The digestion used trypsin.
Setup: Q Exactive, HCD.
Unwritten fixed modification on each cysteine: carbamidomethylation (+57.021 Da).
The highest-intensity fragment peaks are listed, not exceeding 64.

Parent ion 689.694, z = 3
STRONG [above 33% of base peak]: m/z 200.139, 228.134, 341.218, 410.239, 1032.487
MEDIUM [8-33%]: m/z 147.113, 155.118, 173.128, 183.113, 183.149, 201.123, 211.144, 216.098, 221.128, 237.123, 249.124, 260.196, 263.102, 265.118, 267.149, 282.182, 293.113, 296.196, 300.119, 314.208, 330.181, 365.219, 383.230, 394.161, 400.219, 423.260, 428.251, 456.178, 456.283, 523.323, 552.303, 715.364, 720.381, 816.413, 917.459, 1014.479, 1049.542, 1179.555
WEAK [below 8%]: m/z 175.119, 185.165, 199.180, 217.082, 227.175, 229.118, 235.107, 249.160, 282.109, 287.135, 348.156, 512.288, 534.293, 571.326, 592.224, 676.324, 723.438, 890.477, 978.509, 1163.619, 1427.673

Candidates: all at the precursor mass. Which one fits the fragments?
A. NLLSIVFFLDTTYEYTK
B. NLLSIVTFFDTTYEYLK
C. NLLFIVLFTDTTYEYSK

The answer is B.

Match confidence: almost certain
Peaks accounted for: y1 (147.113), LS-CO internal (173.128), LS-H2O internal (183.113), LL-CO internal (199.180), a2 (200.139), LS internal (201.123), DT internal (217.082), TF-CO internal (221.128), LL internal (227.175), b2 (228.134), FD-CO internal (235.107), TY-CO internal (237.123), TF internal (249.124), y2 (260.196), FD internal (263.102), TY internal (265.118), YE internal (293.113), LLS-H2O internal (296.196), LLS internal (314.208), b3 (341.218), TYE internal (394.161), b4-H2O (410.239), y3 (423.260), b4 (428.251), YEY internal (456.178), b5-H2O (523.323), y4-H2O (534.293), y4 (552.303), y5 (715.364), b7-H2O (723.438), y6 (816.413), y7 (917.459), y8-H2O (1014.479), y8 (1032.487), y9 (1179.555), y11 (1427.673)